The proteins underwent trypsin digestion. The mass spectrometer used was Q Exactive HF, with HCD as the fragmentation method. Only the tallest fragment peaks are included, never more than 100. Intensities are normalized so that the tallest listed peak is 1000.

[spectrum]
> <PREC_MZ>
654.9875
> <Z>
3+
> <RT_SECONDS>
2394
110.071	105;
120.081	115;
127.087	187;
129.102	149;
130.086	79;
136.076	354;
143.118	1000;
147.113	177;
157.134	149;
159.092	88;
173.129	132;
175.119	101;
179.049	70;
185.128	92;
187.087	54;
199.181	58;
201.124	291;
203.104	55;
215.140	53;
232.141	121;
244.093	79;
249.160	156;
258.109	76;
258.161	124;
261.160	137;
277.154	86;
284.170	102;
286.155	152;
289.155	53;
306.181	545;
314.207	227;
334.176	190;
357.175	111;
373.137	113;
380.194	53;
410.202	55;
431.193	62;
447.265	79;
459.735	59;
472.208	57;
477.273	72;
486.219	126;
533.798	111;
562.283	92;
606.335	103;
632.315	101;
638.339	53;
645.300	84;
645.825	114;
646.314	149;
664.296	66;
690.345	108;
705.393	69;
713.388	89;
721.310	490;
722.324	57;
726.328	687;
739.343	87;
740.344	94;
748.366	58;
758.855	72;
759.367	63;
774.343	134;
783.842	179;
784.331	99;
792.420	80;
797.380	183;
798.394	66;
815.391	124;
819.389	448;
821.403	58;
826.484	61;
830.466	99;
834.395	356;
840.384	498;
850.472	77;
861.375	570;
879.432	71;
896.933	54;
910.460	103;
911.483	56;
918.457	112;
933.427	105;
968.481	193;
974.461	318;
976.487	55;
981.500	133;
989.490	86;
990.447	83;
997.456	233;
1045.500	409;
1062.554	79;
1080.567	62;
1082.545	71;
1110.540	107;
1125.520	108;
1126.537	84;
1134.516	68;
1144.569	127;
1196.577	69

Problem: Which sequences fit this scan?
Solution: (cam)-LYLDQEVALSEDM(ox)VHK
How sure: 85%

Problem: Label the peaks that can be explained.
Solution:
* 147.113 = y1 +K
* 284.170 = y2 +H
* 645.300 = y5 +DM(ox)V
* 774.343 = y6 +E
* 861.375 = y7 +S
* 431.193 = y7²⁺
* 974.461 = y8 +L
* 1045.500 = y9 +A
* 1144.569 = y10 +V
* 758.855 = y13²⁺ +DQE
* 815.391 = y14²⁺ +L
* 896.933 = y15²⁺ +Y
* 334.176 = b2 +(cam)-LY
* 447.265 = b3 +L
* 562.283 = b4 +D
* 690.345 = b5 +Q
* 819.389 = b6 +E
* 918.457 = b7 +V
* 989.490 = b8 +A
* 129.102 = y1-H2O
* 130.086 = y1-NH3
* 797.380 = y7-CH4SO
* 910.460 = y8-CH4SO
* 981.500 = y9-CH4SO
* 1080.567 = y10-CH4SO
* 1126.537 = y10-H2O
* 143.118 = a1
* 306.181 = a2
* 357.175 = LDQ internal
* 373.137 = DQE internal
* 486.219 = LDQE internal
* 110.071 = Imm-H
* 136.076 = Imm-Y

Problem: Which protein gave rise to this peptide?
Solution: Reticulon (F2P81_020627, A0A6A4RYF5), residues 710 to 725 (not unique: other genes encoding it, 2).

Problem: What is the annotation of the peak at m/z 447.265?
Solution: The ion at m/z 447.265 is b3, corresponding to the first 3 residues (LYL), charge 1+.

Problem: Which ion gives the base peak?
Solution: The annotation at m/z 143.118 is a1, which stands for the first residue (L), charge 1+, minus CO.